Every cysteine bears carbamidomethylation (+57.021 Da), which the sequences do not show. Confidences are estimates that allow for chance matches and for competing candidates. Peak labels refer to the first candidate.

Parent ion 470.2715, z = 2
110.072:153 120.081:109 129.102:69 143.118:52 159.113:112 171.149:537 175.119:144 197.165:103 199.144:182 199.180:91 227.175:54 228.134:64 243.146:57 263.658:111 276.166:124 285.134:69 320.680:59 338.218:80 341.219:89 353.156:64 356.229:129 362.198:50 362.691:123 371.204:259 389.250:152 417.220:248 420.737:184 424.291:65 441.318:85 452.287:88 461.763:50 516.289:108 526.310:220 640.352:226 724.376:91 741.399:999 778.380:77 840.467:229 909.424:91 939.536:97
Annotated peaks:
  175.119 y1 +R
  276.166 y2 +T
  389.250 y3 +I
  526.310 y4 +H
  263.658 y4²⁺
  640.352 y5 +N
  320.680 y5²⁺
  741.399 y6 +T
  371.204 y6²⁺
  840.467 y7 +V
  420.737 y7²⁺
  199.144 b2 +VV
  724.376 y6-NH3
  362.198 y6-H2O²⁺
  362.691 y6-NH3²⁺
  171.149 a2
  461.763 prec-NH3²⁺
  939.536 prec
  353.156 internal-TNH
  110.072 imm H
Peptide candidates:
- VVTNHITR - secure, 99%
Elemental formula: C40H70N14O12; Share of listed intensity explained: 69%; Source protein: DNA repair protein RAD51 homolog 4 (RAD51D, O75771); Taxon: Homo sapiens; Observed mass: 938.528 Da; Order taken from the database: none

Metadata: Organism(s): Homo sapiens. The technique used to fragment the peptides was HCD.